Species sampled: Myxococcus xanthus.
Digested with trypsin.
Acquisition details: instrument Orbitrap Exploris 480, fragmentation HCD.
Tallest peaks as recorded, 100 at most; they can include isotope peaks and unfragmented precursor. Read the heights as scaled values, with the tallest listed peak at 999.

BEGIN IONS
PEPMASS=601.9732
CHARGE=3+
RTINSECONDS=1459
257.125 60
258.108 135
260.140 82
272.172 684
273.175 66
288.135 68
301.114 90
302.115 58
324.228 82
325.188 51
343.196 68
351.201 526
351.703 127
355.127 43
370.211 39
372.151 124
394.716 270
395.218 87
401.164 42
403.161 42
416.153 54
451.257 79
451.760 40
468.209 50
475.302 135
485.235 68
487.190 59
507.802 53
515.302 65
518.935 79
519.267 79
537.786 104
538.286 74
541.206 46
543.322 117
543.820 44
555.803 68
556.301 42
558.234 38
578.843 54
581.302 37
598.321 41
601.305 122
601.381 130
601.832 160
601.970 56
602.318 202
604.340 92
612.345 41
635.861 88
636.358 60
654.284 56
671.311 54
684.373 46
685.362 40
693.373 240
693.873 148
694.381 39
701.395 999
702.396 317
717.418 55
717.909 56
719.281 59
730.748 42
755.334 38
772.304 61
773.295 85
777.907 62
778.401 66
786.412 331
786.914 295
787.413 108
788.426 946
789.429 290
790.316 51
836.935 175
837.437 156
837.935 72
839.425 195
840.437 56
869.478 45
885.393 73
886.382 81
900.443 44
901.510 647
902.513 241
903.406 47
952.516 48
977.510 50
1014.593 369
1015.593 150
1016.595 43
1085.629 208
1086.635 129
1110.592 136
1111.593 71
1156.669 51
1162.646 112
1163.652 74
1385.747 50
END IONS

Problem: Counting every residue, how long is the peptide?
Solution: Residue count: 16.

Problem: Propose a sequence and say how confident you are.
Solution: MTWDNAALLSPETAKR
Est. probability: 99%

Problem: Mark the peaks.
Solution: 475.30 = y4, 604.34 = y5, 701.40 = y6, 351.20 = y6++, 788.43 = y7, 394.72 = y7++, 901.51 = y8, 451.26 = y8++, 1014.59 = y9, 507.80 = y9++, 1085.63 = y10, 543.32 = y10++, 1156.67 = y11, 578.84 = y11++, 635.86 = y12++, 1385.75 = y13, 693.37 = y13++, 786.41 = y14++, 836.94 = y15++, 719.28 = b6, 790.32 = b7, 903.41 = b8, 684.37 = y6-NH3, 777.91 = y14-NH3++, 401.16 = b3-H2O, 772.30 = b7-H2O, 773.30 = b7-NH3, 885.39 = b8-H2O, 886.38 = b8-NH3, 601.97 = prec+++, 257.13 = NAA internal, 260.14 = TW-CO internal, 288.14 = TW internal, 301.11 = DNA internal, 302.12 = WD internal, 370.21 = NAAL internal, 372.15 = DNAA internal, 403.16 = TWD internal, 416.15 = WDN internal, 487.19 = WDNA internal, 351.70 = y6++ iso1, 395.22 = y7++ iso1, 451.76 = y8++ iso1, 543.82 = y10++ iso1, 636.36 = y12++ iso1, 693.87 = y13++ iso1, 694.38 = y13++ iso2, 702.40 = y6 iso1, 786.91 = y14++ iso1, 787.41 = y14++ iso2, 789.43 = y7 iso1, 837.44 = y15++ iso1, 837.94 = y15++ iso2, 902.51 = y8 iso1, 1015.59 = y9 iso1, 1016.60 = y9 iso2, 1086.64 = y10 iso1

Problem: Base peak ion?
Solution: Peak at m/z 701.395, assigned y6: the last 6 residues (PETAKR), charge 1+.